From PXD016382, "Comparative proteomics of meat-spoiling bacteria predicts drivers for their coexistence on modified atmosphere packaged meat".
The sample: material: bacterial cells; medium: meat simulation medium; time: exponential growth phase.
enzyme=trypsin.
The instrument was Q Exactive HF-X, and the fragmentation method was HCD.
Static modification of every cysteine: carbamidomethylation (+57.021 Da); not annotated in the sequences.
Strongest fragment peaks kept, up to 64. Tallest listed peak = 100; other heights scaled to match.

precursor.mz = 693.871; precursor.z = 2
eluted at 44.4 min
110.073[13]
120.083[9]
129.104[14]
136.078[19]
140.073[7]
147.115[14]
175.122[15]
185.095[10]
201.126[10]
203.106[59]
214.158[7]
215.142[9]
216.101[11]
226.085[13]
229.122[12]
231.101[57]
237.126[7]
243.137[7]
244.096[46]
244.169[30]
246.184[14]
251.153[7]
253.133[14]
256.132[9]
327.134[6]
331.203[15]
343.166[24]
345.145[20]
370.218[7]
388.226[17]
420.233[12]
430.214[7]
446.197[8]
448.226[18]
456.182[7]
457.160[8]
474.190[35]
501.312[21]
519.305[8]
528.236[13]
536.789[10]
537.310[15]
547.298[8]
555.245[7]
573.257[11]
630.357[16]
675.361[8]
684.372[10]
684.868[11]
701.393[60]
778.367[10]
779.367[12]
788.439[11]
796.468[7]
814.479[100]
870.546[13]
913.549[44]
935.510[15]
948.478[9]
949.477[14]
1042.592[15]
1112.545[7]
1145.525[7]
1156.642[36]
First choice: TENEVIAEIGSPK (99%)
Modifications: none; Formula: C59H99N15O23; Calculated mass: 1385.7038 Da; Cleavages seen: 11 of 12; Protein match: DUF1700 domain-containing protein (BTBSAS_30053, A0A1D2JQZ5); Location: 41-53; Organism: Brochothrix thermosphacta; Neutral mass: 1385.727 Da; Residues the ladder does not order: T1-E2
Identified fragments: 129.104 (y1-H2O+) | 147.115 (y1+) | 185.095 (internal-SP) | 201.126 (internal-EV-CO) | 203.106 (a2+) | 215.142 (internal-EI-CO) | 216.101 (internal-EN-CO) | 226.085 (internal-EN-H2O) | 229.122 (internal-EV) | 231.101 (b2+) | 243.137 (internal-EI) | 244.096 (internal-EN) | 244.169 (y2+) | 327.134 (b3-H2O+) | 331.203 (y3+) | 343.166 (internal-NEV) | 345.145 (b3+) | 370.218 (y4-H2O+) | 388.226 (y4+) | 446.197 (a4+) | 456.182 (b4-H2O+) | 457.160 (b4-NH3+) | 474.190 (b4+) | 501.312 (y5+) | 555.245 (b5-H2O+) | 573.257 (b5+) | 630.357 (y6+) | 684.372 (y7-NH3+) | 684.868 (parent-H2O++) | 701.393 (y7+) | 796.468 (y8-H2O+) | 814.479 (y8+) | 913.549 (y9+) | 1042.592 (y10+) | 1156.642 (y11+)